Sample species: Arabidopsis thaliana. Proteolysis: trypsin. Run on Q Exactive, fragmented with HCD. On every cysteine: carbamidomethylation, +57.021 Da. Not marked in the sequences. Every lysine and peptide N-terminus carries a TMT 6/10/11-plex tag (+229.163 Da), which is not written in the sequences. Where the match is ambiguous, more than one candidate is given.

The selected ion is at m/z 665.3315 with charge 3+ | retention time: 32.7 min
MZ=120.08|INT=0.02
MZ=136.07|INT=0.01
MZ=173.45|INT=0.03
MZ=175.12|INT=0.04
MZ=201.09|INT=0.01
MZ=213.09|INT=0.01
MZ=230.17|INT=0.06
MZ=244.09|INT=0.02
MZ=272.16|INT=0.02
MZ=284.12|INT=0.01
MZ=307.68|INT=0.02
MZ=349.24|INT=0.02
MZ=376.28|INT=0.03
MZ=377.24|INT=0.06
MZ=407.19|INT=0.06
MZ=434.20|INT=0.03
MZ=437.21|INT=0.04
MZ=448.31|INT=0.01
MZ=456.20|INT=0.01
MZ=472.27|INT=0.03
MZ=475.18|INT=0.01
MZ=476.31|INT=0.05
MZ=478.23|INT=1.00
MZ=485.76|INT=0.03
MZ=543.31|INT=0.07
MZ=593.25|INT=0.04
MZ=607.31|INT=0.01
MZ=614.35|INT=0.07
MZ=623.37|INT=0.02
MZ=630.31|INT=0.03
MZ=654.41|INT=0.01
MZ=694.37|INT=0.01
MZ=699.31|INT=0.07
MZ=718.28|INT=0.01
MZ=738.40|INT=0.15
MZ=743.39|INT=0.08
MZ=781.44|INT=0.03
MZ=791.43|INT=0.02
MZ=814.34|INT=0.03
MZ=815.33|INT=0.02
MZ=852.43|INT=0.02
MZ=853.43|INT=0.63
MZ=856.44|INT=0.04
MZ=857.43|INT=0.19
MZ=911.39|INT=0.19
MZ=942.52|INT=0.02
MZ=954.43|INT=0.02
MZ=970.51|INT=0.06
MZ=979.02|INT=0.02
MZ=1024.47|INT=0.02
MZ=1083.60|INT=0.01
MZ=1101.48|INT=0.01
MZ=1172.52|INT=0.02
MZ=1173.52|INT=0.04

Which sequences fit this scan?
NQAAENLLPDFDFDR
Reliability: 0.99

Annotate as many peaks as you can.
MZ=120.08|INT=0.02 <immonium F>
MZ=136.07|INT=0.01 <unassigned>
MZ=173.45|INT=0.03 <unassigned>
MZ=175.12|INT=0.04 <y1>
MZ=201.09|INT=0.01 <unassigned>
MZ=213.09|INT=0.01 <unassigned>
MZ=230.17|INT=0.06 <tag ion>
MZ=244.09|INT=0.02 <unassigned>
MZ=272.16|INT=0.02 <unassigned>
MZ=284.12|INT=0.01 <unassigned>
MZ=307.68|INT=0.02 <unassigned>
MZ=349.24|INT=0.02 <unassigned>
MZ=376.28|INT=0.03 <unassigned>
MZ=377.24|INT=0.06 <unassigned>
MZ=407.19|INT=0.06 <unassigned>
MZ=434.20|INT=0.03 <unassigned>
MZ=437.21|INT=0.04 <y3>
MZ=448.31|INT=0.01 <unassigned>
MZ=456.20|INT=0.01 <y7^2+>
MZ=472.27|INT=0.03 <b2>
MZ=475.18|INT=0.01 <internal-PDFD>
MZ=476.31|INT=0.05 <unassigned>
MZ=478.23|INT=1.00 <unassigned>
MZ=485.76|INT=0.03 <unassigned>
MZ=543.31|INT=0.07 <b3>
MZ=593.25|INT=0.04 <unassigned>
MZ=607.31|INT=0.01 <unassigned>
MZ=614.35|INT=0.07 <b4>
MZ=623.37|INT=0.02 <unassigned>
MZ=630.31|INT=0.03 <unassigned>
MZ=654.41|INT=0.01 <unassigned>
MZ=694.37|INT=0.01 <unassigned>
MZ=699.31|INT=0.07 <y5>
MZ=718.28|INT=0.01 <unassigned>
MZ=738.40|INT=0.15 <unassigned>
MZ=743.39|INT=0.08 <b5>
MZ=781.44|INT=0.03 <unassigned>
MZ=791.43|INT=0.02 <unassigned>
MZ=814.34|INT=0.03 <y6>
MZ=815.33|INT=0.02 <unassigned>
MZ=852.43|INT=0.02 <unassigned>
MZ=853.43|INT=0.63 <unassigned>
MZ=856.44|INT=0.04 <unassigned>
MZ=857.43|INT=0.19 <b6>
MZ=911.39|INT=0.19 <y7>
MZ=942.52|INT=0.02 <a7>
MZ=954.43|INT=0.02 <unassigned>
MZ=970.51|INT=0.06 <b7>
MZ=979.02|INT=0.02 <unassigned>
MZ=1024.47|INT=0.02 <y8>
MZ=1083.60|INT=0.01 <b8>
MZ=1101.48|INT=0.01 <unassigned>
MZ=1172.52|INT=0.02 <unassigned>
MZ=1173.52|INT=0.04 <unassigned>

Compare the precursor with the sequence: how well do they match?
By calculation the m/z is 665.3321, which means an error of -0.9 ppm.

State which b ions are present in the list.
b2, b3, b4, b5, b6, b7 and b8.

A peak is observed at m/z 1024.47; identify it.
Ion: y8. m/z: 1024.47. Corresponds to the last 8 residues (LPDFDFDR), charge 1+.